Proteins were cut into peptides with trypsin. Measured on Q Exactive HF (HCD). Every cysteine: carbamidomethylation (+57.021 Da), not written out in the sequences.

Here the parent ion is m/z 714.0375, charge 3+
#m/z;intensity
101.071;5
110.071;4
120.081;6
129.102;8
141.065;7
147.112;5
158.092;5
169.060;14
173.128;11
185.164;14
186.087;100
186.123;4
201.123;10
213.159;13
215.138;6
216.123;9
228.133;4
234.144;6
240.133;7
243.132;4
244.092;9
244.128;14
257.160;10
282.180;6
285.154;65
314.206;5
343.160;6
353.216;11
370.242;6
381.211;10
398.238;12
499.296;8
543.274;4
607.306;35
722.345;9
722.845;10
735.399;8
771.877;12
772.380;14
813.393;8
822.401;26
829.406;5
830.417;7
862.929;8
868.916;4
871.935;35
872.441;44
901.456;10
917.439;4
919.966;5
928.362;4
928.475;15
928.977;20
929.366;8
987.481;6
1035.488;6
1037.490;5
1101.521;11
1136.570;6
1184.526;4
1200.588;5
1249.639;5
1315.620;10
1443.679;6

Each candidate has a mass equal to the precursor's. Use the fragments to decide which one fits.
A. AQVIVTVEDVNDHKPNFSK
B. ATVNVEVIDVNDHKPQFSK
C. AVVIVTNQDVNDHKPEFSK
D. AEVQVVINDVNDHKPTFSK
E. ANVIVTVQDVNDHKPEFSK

Answer: E
Matching b and y ions: 3 for A, 3 for B, 11 for C, 3 for D and 18 for E.

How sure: 99%
Peaks accounted for: 101.071 = immonium Q, 110.071 = immonium H, 120.081 = immonium F, 129.102 = y1-H2O, 147.112 = y1, 158.092 = a2, 169.060 = b2-NH3, 173.128 = VT-CO internal, 185.164 = VI-CO internal, 186.087 = b2, 201.123 = VT internal, 213.159 = VI internal, 228.133 = VQ internal, 234.144 = y2, 244.092 = QD internal, 257.160 = a3, 285.154 = b3, 314.206 = IVT internal, 343.160 = VQD internal, 370.242 = a4, 381.211 = y3, 398.238 = b4, 607.306 = y5, 722.345 = y12++, 722.845 = y12++ isotope, 735.399 = y6, 771.877 = y13++, 772.380 = y13++ isotope, 813.393 = y14-H2O++, 822.401 = y14++, 862.929 = y15-H2O++, 871.935 = y15++, 872.441 = y15++ isotope, 919.966 = y16-NH3++, 928.475 = y16++, 928.977 = y16++ isotope, 987.481 = y8, 1101.521 = y9, 1200.588 = y10, 1315.620 = y11, 1443.679 = y12